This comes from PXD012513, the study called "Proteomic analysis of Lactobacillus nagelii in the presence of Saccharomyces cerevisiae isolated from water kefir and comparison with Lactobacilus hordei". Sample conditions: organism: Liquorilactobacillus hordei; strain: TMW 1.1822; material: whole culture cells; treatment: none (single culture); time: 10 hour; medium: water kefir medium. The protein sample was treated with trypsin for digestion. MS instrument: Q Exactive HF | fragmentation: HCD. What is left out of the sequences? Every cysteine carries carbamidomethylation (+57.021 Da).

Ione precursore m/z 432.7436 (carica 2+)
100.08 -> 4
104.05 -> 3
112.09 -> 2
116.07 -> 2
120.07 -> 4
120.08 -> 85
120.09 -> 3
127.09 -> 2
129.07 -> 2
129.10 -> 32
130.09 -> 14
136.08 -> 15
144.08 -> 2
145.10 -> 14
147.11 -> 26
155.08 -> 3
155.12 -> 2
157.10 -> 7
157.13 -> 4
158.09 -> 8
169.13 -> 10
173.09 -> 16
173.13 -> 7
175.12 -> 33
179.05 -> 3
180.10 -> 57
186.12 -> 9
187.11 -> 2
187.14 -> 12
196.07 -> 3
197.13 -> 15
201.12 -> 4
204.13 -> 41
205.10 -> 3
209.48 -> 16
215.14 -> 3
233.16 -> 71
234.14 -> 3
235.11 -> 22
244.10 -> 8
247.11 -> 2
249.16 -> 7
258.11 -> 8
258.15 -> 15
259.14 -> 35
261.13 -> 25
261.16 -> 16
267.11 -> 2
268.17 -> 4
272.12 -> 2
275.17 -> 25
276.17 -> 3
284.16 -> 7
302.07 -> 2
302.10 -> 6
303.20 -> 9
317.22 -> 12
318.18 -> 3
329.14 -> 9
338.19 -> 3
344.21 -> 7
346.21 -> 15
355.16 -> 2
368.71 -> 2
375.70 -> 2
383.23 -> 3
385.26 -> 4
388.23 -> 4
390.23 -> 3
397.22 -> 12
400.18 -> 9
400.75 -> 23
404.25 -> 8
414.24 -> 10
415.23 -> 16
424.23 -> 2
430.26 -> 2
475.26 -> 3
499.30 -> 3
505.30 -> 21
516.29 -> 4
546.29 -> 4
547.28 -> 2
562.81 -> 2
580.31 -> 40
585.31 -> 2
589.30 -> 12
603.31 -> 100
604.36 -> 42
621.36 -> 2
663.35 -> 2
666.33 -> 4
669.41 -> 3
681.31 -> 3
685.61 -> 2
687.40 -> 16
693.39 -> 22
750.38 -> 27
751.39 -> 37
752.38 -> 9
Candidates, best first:
  IM[+15.9949]VTTVGK (90%)
Formula: C37H69N9O12S | Monoisotopic mass: 863.4786 Da | Mass error: -6.9 ppm | Share of listed intensity explained: 26% | Bonds covered: 7 of 7 | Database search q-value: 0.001
Matched peaks: y6 at 604.36; y2 at 204.13; y7 at 751.39; y1-18 at 129.10; y1 at 147.11; b2 at 261.13; p-64(2+) at 400.75; y5 at 505.30; y7-64 at 687.40; b2-64 at 197.13; y1-17 at 130.09; y3 at 303.20; y2-18 at 186.12; y4 at 404.25; immonium M at 104.05; y2-17 at 187.11; p-17(2+) at 424.23